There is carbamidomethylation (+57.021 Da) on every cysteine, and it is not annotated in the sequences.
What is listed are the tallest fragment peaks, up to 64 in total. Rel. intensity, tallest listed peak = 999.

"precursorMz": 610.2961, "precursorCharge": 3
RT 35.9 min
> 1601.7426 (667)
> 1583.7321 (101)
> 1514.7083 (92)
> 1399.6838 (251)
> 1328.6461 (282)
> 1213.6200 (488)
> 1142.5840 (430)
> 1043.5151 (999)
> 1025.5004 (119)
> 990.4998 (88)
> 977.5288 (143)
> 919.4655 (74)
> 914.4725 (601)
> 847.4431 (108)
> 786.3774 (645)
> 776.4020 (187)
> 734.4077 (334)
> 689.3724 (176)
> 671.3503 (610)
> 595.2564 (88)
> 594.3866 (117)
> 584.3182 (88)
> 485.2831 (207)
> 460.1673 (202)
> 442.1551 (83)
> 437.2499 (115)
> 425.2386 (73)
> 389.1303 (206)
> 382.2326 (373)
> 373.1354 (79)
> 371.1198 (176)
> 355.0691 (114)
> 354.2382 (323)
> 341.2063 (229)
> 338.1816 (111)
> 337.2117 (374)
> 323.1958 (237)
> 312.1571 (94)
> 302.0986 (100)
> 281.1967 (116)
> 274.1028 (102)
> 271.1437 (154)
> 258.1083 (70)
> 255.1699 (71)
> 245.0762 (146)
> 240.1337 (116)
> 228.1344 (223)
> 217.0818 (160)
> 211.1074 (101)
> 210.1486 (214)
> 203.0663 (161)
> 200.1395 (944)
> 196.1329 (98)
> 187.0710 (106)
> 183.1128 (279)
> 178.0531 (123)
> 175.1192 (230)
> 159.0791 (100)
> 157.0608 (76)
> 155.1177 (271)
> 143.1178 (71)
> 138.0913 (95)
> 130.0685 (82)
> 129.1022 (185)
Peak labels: 175.1192 [y(1)]; 187.0710 [int DA]; 200.1395 [a(2)]; 203.0663 [int SD]; 211.1074 [b(2)-NH3]; 228.1344 [b(2)]; 258.1083 [int ADA]; 274.1028 [int SDA]; 302.0986 [int DAD]; 338.1816 [y(2)]; 373.1354 [int DADA]; 389.1303 [int SDAD]; 437.2499 [y(3)]; 584.3182 [y(4)]; 671.3503 [y(5)]; 914.4725 [y(7)]; 1142.5840 [y(9)]; 1213.6200 [y(10)]; 1328.6461 [y(11)]; 1399.6838 [y(12)]; 1514.7083 [y(13)]; 1583.7321 [y(14)-H2O]; 1601.7426 [y(14)]
Putative peptide: NLSDADAVEKDSFVYR
Assignment confidence: near certain
Mods: none
Molecular formula: C79H121N21O29
Cleavages seen: 12 of 15
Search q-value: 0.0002
Measured neutral mass: 1827.866 Da

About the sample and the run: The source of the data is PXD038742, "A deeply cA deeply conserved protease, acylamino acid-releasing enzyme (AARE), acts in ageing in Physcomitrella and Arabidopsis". Sample conditions: organism: Physcomitrella patens. Protease used: trypsin. Data were collected on Q Exactive.